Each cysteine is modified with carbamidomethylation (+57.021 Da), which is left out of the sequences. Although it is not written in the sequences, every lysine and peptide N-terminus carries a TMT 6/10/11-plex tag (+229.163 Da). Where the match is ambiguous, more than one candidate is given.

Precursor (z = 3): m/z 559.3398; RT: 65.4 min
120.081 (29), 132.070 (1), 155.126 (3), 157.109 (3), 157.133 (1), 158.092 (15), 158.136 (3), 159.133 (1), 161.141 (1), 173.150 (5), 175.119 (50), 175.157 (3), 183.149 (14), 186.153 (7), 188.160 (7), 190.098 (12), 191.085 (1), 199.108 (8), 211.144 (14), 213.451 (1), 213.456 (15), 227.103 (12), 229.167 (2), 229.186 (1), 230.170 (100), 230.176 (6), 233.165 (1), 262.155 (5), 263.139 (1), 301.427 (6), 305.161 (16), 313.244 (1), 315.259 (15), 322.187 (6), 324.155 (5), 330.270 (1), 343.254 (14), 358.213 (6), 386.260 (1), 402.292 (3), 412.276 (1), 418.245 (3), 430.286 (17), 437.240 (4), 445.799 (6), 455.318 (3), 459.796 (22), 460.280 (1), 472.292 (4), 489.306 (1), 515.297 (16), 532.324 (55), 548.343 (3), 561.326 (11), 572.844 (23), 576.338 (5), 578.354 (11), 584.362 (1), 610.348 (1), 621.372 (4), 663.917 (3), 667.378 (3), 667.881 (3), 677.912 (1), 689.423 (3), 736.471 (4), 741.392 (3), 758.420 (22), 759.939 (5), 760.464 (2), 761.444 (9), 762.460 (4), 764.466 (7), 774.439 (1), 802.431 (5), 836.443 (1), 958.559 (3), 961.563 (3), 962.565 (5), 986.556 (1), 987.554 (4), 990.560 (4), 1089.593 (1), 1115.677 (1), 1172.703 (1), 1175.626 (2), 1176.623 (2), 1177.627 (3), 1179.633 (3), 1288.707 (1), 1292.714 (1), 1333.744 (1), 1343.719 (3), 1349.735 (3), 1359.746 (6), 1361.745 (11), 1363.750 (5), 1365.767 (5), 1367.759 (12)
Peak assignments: immonium F = 120.081, y1-H2O = 157.109, y1-NH3 = 158.092, y1 = 175.119, int(PL-CO) = 183.149, int(PE-CO) = 199.108, int(PL) = 211.144, int(PE) = 227.103, whole tag = 230.170, y2-NH3 = 305.161, a1 = 315.259, y2 = 322.187, int(PEP) = 324.155, b1 = 343.254, int(PLF) = 358.213, a2 = 402.292, b2-H2O = 412.276, y3-NH3 = 418.245, b2 = 430.286, int(PEPL) = 437.240, int(KP) = 455.318, b4++ = 459.796, int(MK) = 489.306, y4-NH3 = 515.297, y4 = 532.324, b3 = 561.326, b6++ = 572.844, int(SMK) = 576.338, int(KPE) = 584.362, b7++ = 621.372, y9++ = 667.378, y9++ M+1 = 667.881, b8++ = 677.912, y6-NH3 = 741.392, y6 = 758.420, y7 = 1115.677, y9 = 1333.744
Best match: LSMKPEPLFR
Reliability: 0.99
Formula: C72[13C]8H132N16[15N]2O18S
Calculated monoisotopic mass: 1674.9897 Da
Mass error: +4.7 ppm
Backbone bonds with an ion: 8 of 9
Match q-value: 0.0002
Protein match: Microtubule-associated protein 1B (Map1b, P14873)
Taxon: Mus musculus
Neutral mass: 1674.998 Da

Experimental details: The sample was prepared from Mus musculus. Experimental condition: run type: fraction series; material: hippocampus; time: 12 months of age; extract: RIPA-insoluble fraction (8 M urea, 2% SDS); tmt mix: wild type and N40K transgenic; fraction: 35. The digest was prepared with trypsin. MS instrument: Q Exactive HF | fragmentation: HCD.